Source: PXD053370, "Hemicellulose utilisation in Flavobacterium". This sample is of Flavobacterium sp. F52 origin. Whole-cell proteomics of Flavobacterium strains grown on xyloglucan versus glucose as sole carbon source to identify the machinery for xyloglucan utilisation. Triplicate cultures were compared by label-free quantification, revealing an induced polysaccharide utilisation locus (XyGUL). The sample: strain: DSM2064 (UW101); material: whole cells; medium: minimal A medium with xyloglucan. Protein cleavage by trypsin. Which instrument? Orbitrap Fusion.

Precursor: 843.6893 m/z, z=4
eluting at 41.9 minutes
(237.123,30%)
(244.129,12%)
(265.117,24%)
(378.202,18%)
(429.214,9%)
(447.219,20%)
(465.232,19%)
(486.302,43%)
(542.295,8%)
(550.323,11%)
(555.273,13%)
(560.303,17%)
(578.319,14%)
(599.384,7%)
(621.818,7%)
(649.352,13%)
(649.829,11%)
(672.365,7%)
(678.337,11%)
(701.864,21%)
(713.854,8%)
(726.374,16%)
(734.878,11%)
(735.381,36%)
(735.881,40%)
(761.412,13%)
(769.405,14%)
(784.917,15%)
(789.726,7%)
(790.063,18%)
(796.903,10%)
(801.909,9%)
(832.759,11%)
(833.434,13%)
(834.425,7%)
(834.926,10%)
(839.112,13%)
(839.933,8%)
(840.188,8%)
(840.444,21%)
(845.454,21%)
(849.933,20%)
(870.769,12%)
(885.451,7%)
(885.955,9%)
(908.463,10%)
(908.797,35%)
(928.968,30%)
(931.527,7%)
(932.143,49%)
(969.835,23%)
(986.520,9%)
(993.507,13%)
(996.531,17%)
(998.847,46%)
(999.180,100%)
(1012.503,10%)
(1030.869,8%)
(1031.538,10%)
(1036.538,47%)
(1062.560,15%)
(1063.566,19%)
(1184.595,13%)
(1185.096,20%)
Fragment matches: 486.302 [y4] | 599.384 [y5] | 649.829 [y12++] | 678.337 [y13++] | 734.878 [y14++] | 849.933 [y16++] | 885.451 [y17++] | 928.968 [y18++] | 789.726 [y23+++] | 870.769 [y25+++] | 908.463 [y26+++] | 932.143 [y27+++] | 969.835 [y28+++] | 998.847 [y29+++] | 1036.538 [y30+++] | 265.117 [b2] | 378.202 [b3] | 465.232 [b4] | 578.319 [b5] | 649.352 [b6] | 701.864 [b13++] | 447.219 [b4-H2O] | 560.303 [b5-H2O] | 237.123 [a2] | 550.323 [a5] | 244.129 [internal-DK] | 790.063 [y23+++ 13C] | 885.955 [y17++ 13C] | 999.180 [y29+++ 13C]
Best candidate: TYLSLALDKPANDISAMVIGGHGDTTMIPLTR
ID confidence: 0.99
Modifications: none; Chemical formula: C147H243N39O47S2; Calculated mass: 3370.7265 Da; Intensity explained: 57%; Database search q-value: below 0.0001; Stretches of unproven order: T1-Y2, D8-K9, P10-D13, M17-V18, G21-M27, P29-R32
Further peaks fit a co-eluting peptide: KTGFIDVVAMPQTFGVATIYSASK, 3+, precursor 844.45. Ions: 555.273 [y5] | 761.412 [b7] | 769.405 [y7] | 840.444 [y8] | 931.527 [b9] | 996.531 [y10] | 1062.560 [b10]